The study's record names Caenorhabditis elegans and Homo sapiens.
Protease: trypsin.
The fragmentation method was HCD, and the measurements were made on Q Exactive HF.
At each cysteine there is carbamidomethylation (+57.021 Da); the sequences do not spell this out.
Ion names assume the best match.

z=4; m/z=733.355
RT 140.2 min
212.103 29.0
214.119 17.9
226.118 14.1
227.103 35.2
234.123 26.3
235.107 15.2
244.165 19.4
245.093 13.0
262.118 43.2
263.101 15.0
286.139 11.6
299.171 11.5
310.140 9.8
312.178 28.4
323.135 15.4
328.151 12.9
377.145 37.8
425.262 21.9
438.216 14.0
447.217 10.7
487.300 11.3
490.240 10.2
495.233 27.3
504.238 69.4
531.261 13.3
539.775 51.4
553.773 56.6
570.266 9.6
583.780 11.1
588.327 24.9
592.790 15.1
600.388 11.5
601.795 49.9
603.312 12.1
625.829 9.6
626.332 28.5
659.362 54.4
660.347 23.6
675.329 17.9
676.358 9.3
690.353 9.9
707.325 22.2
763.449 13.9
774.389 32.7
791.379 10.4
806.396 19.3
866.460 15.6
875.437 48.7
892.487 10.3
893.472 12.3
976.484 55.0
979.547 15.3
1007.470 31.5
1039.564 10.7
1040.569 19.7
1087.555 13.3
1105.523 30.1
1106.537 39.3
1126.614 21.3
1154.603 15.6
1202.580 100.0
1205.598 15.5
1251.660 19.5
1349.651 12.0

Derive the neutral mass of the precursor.
2929.391 Da, calculated as (m/z − 1.00728) × 4.

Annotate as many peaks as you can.
312.178: y2 +HR, 425.262: y3 +I, 588.327: y4 +Y, 659.362: y5 +A, 774.389: y6 +D, 875.437: y7 +T, 976.484: y8 +T, 1105.523: y9 +E, 1202.580: y10 +P, 601.795: y10(2+), 1349.651: y11 +F, 675.329: y11(2+), 286.139: b3 +GID, 570.266: b5 +FH, 707.325: b6 +H, 806.396: b7 +V, 447.217: b8(2+) +S, 1007.470: b9 +N, 504.238: b9(2+), 1106.537: b10 +V, 553.773: b10(2+), 1205.598: b11 +V, 603.312: b11(2+), 791.379: b14(2+) +NFD, 592.790: y10-H2O(2+), 495.233: b9-H2O(2+), 214.119: internal NV, 227.103: internal PE, 234.123: internal NF-CO, 235.107: internal AY, 262.118: internal NF, 263.101: internal DF, 310.140: internal PET-H2O, 328.151: internal PET, 377.145: internal NFD

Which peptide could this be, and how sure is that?
* GIDFHHVSNVVNFDFPETTDAYIHR: 0.99

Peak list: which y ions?
y2, y3, y4, y5, y6, y7, y8, y9, y10 and y11.

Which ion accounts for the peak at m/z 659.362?
For m/z 659.362, the assignment is y5: the last 5 residues (AYIHR), charge 1+.